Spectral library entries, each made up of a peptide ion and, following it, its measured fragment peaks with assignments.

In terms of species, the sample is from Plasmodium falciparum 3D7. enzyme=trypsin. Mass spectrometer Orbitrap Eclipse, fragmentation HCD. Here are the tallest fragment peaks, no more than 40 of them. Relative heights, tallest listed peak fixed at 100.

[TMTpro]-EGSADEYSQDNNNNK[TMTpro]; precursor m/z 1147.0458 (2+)
136.076 | 8 (imm Y)
173.150 | 7
179.170 | 9
181.580 | 11
181.586 | 59
230.170 | 61
232.177 | 18
233.180 | 26
305.215 | 81 (intact tag)
388.288 | 44
406.263 | 23 (a1)
434.258 | 80 (b1)
442.157 | 8
451.321 | 76 (y1)
491.280 | 16 (b2)
550.317 | 19 (a3)
565.364 | 37 (y2)
578.311 | 35 (b3)
621.355 | 12 (a4)
649.348 | 19 (b4)
679.408 | 23 (y3)
764.375 | 100 (b5)
776.422 | 12 (y4-NH3)
793.449 | 21 (y4)
865.423 | 18 (a6)
890.465 | 17 (y5-NH3)
893.418 | 61 (b6)
907.493 | 36 (y5)
1022.520 | 17 (y6)
1028.485 | 16 (a7)
1056.481 | 34 (b7)
1098.125 | 9
1125.504 | 9 (b8-H2O)
1138.537 | 9 (parent-NH3(2+))
1143.512 | 17 (b8)
1150.574 | 8 (y7)
1160.538 | 9
1237.608 | 12 (y8)
1271.571 | 17 (b9)
1386.600 | 17 (b10)
Reliability: firm, 99%

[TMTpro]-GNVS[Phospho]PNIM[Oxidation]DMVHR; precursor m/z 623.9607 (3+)
110.071 | 19 (imm H)
167.082 | 10
175.119 | 29 (y1)
180.102 | 6
181.588 | 6
212.103 | 8 (internal PN)
230.170 | 7
238.155 | 8
252.145 | 6
295.151 | 10 (y2-NH3)
305.215 | 8 (intact tag)
312.178 | 18 (y2)
348.704 | 33
357.217 | 100
362.236 | 11 (b1)
371.215 | 18
379.262 | 9
405.725 | 9
411.246 | 12 (y3)
414.238 | 8
419.723 | 8
428.236 | 38
448.284 | 10 (a2)
451.320 | 16
462.267 | 9
476.279 | 52 (b2)
542.286 | 35 (y4)
547.352 | 8 (a3)
564.404 | 6
575.347 | 8 (b3)
644.368 | 24 (b4-H3PO4)
657.313 | 29 (y5)
740.350 | 39 (y6-CH4SO)
750.334 | 7
804.348 | 14 (y6)
853.433 | 15 (y7-CH4SO)
855.462 | 15 (b6-H3PO4)
967.476 | 10 (y8-CH4SO)
978.445 | 7
979.447 | 8
Reliability: firm, 99%

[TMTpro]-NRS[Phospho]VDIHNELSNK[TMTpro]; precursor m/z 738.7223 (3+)
110.071 | 61 (imm H)
136.076 | 24
181.582 | 75
181.589 | 32
230.170 | 95
232.177 | 20
233.180 | 25
305.215 | 89 (intact tag)
323.225 | 21
388.288 | 70
429.742 | 20 (b5-H3PO4(2+))
438.747 | 19
451.321 | 100 (y1)
478.730 | 30 (b5(2+))
520.341 | 16
550.322 | 15
555.314 | 16
565.365 | 33 (y2)
612.335 | 19
652.396 | 51 (y3)
676.356 | 18 (b9-H3PO4(2+))
676.857 | 24 (b9-H3PO4(2+) M+1)
690.384 | 28
700.721 | 24
706.071 | 15 (parent-H3PO4(3+))
706.396 | 90
712.397 | 21
765.480 | 15 (y4)
779.340 | 24
858.476 | 33 (b5-H3PO4)
876.491 | 20
944.506 | 15
970.009 | 17
972.524 | 17
978.524 | 45
979.014 | 66
981.022 | 40
988.022 | 19
1008.566 | 16 (y6)
1795.876 | 15
Reliability: firm, 99%